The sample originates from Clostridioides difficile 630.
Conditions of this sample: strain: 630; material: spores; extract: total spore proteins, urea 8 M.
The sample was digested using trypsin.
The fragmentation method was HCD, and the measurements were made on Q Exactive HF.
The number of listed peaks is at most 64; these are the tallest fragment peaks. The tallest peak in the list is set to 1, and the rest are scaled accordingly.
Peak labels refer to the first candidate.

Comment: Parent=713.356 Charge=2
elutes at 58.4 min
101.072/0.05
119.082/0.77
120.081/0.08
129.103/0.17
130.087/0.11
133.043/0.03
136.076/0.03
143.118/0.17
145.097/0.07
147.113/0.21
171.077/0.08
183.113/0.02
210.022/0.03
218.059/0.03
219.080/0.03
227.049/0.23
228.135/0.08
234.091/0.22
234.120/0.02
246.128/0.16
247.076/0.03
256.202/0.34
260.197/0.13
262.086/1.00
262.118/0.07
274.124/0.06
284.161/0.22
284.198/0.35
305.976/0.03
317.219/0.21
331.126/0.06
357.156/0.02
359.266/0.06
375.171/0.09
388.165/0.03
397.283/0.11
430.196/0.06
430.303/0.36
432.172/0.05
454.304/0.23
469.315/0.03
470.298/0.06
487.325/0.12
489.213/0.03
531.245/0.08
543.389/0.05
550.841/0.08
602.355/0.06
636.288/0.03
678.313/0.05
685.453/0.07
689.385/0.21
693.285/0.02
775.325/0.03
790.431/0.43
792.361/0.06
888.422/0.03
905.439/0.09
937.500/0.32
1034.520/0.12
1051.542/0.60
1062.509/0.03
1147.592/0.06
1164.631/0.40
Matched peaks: 147.11: y(1), 260.20: y(2), 359.27: y(3), 487.33: y(4), 602.36: y(5), 689.39: y(6), 790.43: y(7), 937.50: y(8), 1051.54: y(9), 1164.63: y(10), 262.09: b(2), 375.17: b(3), 489.21: b(4), 636.29: b(5), 129.10: y(1)-H2O, 130.09: y(1)-NH3, 469.32: y(4)-H2O, 470.30: y(4)-NH3, 1034.52: y(9)-NH3, 1147.59: y(10)-NH3, 357.16: b(3)-H2O, 234.09: a(2), 228.14: int(IN), 246.13: int(C(+57.02)I-CO), 262.12: int(NF), 274.12: int(C(+57.02)I), 331.13: int(SDQ), 388.17: int(C(+57.02)IN), 430.20: int(SDQV), 432.17: int(TSDQ), 101.07: imm(Q), 120.08: imm(F), 133.04: imm(C(cam))
First choice: TC(+57.02)INFTSDQVIK [0.99]
Calculated monoisotopic mass: 1424.6970 Da
Backbone bonds with an ion: 10 of 11
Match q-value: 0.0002
Source protein: phosphoserine phosphatase (CD630_03090, Q18D48)
Residues: 77-88
Taxon: Clostridioides difficile
Order taken from the database: T1-C2